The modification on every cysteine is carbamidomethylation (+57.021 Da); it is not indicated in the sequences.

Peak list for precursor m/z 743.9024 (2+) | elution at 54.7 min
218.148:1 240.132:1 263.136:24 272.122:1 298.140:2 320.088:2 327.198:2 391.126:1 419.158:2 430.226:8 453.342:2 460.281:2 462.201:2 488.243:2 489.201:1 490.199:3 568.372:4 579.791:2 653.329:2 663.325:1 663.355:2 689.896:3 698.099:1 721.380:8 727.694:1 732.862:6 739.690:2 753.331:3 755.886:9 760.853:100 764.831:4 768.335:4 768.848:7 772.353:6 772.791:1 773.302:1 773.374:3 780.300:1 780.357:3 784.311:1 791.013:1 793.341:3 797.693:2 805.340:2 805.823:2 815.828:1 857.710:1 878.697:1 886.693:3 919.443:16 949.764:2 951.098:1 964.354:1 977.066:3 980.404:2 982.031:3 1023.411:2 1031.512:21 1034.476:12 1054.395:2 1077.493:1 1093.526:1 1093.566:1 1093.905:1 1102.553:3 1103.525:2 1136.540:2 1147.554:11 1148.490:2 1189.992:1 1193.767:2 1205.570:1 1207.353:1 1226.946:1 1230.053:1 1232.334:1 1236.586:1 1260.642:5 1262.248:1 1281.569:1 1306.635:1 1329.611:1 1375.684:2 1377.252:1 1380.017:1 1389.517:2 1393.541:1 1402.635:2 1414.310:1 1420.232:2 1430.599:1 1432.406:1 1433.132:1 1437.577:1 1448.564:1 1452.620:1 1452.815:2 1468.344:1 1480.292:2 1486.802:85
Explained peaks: y8 = 919.44; y9 +D = 1034.48; y10 +I = 1147.55; y11 +I = 1260.64; b4 = 453.34; b5 +D = 568.37; y4-18 = 488.24; b10-17 = 1093.57; p = 1486.80
Proposed sequence: LLIIDPTQSEETK (fairly confident, 90%)
PTMs: none
Elemental formula: C65H111N15O24
Monoisotopic mass: 1485.7926 Da
Mass error: -1.6 ppm
Bond coverage: 4 of 12
Protein: Bifunctional protein FolD (folD, A0A1N5TVL6)
Organism: Cuniculiplasma divulgatum

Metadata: This one is from Cuniculiplasma divulgatum. Recorded for this sample: strain: S5 (JCM 30642T); material: cells; medium: modified DSMZ medium 88. Proteolysis was carried out with trypsin.